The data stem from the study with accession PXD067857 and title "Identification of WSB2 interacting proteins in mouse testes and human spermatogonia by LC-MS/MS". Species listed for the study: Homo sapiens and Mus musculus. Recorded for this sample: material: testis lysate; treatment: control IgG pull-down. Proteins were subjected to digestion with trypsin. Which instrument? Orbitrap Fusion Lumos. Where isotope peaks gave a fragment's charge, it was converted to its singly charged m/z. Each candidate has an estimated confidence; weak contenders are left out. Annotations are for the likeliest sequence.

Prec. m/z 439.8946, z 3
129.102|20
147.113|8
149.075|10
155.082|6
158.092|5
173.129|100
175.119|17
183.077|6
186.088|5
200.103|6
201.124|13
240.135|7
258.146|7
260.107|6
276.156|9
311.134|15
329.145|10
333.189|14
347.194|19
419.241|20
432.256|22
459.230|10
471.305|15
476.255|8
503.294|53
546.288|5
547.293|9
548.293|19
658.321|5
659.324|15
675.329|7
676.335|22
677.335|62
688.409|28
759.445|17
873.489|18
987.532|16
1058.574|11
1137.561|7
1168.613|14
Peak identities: {"y1 +R": 175.119, "y3 +SA": 333.189, "y4 +V": 432.256, "y5 +A": 503.294, "y6 +K(+57.02)": 688.409, "y7 +A": 759.445, "y8 +N": 873.489, "y9 +N": 987.532, "y10 +A": 1058.574, "b2 +MQ": 260.107, "y1-17": 158.092, "y11-18": 1168.613, "internal AVS-18": 240.135, "internal AVS": 258.146}
Peptide call: MQANNAK(+57.02)AVSAR
How sure: 90%
PTMs: carbamidomethylation on K7
Mass error: +0.0 ppm
Intensity explained: 35%
Cleavages seen: 9 of 11
Species: Mus musculus
Neutral mass: 1316.662 Da